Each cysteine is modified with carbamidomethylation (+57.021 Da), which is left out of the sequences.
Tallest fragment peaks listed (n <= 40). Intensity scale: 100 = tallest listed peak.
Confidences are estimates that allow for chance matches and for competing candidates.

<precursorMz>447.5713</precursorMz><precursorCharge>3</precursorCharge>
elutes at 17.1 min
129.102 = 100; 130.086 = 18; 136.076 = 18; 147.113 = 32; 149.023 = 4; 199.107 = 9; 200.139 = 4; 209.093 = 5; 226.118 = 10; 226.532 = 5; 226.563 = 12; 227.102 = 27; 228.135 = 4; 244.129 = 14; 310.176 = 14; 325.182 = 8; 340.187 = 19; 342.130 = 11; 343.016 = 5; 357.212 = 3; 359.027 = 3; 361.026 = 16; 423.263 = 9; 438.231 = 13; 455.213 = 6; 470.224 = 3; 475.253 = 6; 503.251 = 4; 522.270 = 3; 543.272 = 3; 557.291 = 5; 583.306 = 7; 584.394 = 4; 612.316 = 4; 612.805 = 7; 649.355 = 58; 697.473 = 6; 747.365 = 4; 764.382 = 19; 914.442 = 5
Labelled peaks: 147.113 y1 +K, 543.272 y5, 914.442 y8 +EEL, 557.291 y10 2+ +AK, 228.135 b2 +VQ, 129.102 y1-H2O, 130.086 y1-NH3, 612.316 y11-H2O 2+, 612.805 y11-NH3 2+, 200.139 a2
Potential peptides:
#1 VQAKEELGHAMK (high)
Formula: C57H97N17O18S | Error: +0.2 ppm | Matched intensity: 36% | Bonds covered: 4 of 11 | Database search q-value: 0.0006 | From protein: Ferritin (CBS1_02215, A0ABX5QQD8) | Observed mass: 1339.692 Da
Probable second peptide in the scan: KDPELYK [z=2] - 244.129 b2, 310.176 y2, 423.263 y3, 470.224 b4, 583.306 b5, 649.355 y5, 764.382 y6

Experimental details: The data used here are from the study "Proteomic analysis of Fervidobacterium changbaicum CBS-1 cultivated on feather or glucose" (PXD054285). This one is from Fervidobacterium changbaicum. Digestion protease: trypsin. Data were collected on Orbitrap Exploris 480.